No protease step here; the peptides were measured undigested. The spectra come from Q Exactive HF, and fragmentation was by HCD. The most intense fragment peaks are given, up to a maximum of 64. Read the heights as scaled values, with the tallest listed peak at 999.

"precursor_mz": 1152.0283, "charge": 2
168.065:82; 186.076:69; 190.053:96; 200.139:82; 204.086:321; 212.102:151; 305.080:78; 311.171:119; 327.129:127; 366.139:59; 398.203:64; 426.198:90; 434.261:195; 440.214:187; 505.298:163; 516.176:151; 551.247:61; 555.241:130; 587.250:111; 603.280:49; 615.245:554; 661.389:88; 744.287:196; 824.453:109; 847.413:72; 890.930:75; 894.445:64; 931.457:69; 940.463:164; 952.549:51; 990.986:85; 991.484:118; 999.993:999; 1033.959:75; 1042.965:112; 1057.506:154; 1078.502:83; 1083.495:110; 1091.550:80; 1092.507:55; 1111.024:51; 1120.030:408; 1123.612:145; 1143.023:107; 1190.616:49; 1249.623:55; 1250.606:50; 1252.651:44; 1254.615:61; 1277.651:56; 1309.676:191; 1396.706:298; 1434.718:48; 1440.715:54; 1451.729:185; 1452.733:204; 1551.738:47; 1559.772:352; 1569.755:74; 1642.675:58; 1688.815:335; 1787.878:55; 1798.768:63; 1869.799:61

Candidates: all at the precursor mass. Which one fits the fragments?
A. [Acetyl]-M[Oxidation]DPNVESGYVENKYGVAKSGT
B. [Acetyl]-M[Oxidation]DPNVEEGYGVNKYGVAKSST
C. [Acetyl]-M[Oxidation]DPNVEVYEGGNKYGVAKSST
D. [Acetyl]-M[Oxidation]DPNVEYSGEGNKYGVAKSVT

(D)

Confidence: 99%
Labelled peaks: y4 434.261, y5 505.298, y7 661.389, y8 824.453, y9 952.549, y11 1123.612, y12 1252.651, y13 1309.676, y14 1396.706, y15 1559.772, y16 1688.815, y17 1787.878, y17^2+ 894.445, y19^2+ 999.993, y20^2+ 1057.506, b1 190.053, b2 305.080, b4 516.176, b5 615.245, b6 744.287, b14 1642.675, b16 1798.768, b17 1869.799, b19^2+ 1042.965, b20^2+ 1092.507, y19-H2O^2+ 990.986, y19-NH3^2+ 991.484, b5-CH4SO 551.247, b19-H2O^2+ 1033.959, b20-H2O^2+ 1083.495, a5 587.250, p-CH4SO^2+ 1120.030, p-H2O^2+ 1143.023, internal AK 200.139, internal PN 212.102, internal PNV 311.171, internal DPN 327.129, internal DPNV 426.198, internal PNVE 440.214, internal PNVEY 603.280